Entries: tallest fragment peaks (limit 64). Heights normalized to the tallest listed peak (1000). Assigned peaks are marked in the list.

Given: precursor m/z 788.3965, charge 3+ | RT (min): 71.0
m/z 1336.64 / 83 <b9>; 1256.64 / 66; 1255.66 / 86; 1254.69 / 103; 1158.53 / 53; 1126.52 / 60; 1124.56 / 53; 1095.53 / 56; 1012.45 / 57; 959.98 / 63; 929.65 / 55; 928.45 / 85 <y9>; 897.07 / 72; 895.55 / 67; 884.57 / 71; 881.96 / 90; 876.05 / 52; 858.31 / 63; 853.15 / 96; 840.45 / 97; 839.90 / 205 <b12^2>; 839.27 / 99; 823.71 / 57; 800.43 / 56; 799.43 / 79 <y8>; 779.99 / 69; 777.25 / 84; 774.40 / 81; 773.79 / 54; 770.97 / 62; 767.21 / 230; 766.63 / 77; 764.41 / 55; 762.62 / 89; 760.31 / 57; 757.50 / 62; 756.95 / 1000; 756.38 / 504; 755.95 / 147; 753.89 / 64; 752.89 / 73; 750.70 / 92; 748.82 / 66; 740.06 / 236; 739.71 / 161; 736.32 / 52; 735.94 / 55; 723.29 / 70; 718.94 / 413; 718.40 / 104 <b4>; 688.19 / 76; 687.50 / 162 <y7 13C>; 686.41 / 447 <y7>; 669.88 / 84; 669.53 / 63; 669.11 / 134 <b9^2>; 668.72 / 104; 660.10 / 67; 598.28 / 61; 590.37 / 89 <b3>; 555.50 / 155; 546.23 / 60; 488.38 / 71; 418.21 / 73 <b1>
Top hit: (+304.21)-ITAQENDMEVELPAAANSR
Confidence: 90%
Formula: C92[13C]7H164N26[15N]2O36S; Error: -3.5 ppm; Bond coverage: 7 of 18; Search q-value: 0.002; Taxon: Homo sapiens

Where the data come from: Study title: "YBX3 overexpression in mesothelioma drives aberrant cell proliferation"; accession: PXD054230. Material from Homo sapiens was analysed. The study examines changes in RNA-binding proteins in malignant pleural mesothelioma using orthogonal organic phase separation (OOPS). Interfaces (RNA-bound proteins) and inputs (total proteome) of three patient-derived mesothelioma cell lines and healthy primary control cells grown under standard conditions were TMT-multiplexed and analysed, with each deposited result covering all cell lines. The protease used was trypsin. The fragmentation method was CID, and the measurements were made on Orbitrap Fusion Lumos. Fragment masses are of low resolution, good to about 0.5 m/z.